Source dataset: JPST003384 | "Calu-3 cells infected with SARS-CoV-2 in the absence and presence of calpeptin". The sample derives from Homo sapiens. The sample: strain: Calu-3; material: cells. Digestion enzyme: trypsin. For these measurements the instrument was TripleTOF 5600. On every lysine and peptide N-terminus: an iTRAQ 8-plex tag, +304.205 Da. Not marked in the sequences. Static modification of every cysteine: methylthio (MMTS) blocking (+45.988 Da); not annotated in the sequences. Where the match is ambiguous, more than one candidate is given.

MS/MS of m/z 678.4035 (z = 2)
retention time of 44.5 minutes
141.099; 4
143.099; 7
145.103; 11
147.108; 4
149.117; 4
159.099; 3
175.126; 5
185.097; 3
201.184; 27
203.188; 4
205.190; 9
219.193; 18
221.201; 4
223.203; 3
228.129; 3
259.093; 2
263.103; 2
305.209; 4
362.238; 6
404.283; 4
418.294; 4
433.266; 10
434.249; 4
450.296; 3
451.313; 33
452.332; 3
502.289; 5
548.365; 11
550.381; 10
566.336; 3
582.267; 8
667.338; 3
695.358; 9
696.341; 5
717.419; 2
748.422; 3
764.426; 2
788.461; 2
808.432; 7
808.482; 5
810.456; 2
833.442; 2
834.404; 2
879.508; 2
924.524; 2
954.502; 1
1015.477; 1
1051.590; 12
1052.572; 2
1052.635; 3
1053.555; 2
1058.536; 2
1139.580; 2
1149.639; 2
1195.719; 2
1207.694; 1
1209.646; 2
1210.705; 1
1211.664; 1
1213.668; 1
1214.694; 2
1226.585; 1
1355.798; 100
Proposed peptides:
  GACLLPK, probability 0.95
Calculated monoisotopic mass: 1354.7926 Da; Protein: Albumin (ALB, P02769); Organism: Bos taurus; Order not shown by the fragments: none
Peak annotations:
| m/z | ion |
|---|---|
| 1355.798 | precursor+ |
| 451.313 | y(1)+ |
| 548.365 | y(2)+ |
| 433.266 | b(2)+ |
| 695.358 | b(4)+ |
| 582.267 | b(3)+ |
| 808.432 | b(5)+ |
| 362.238 | b(1)+ |
| 305.209 | tag ion |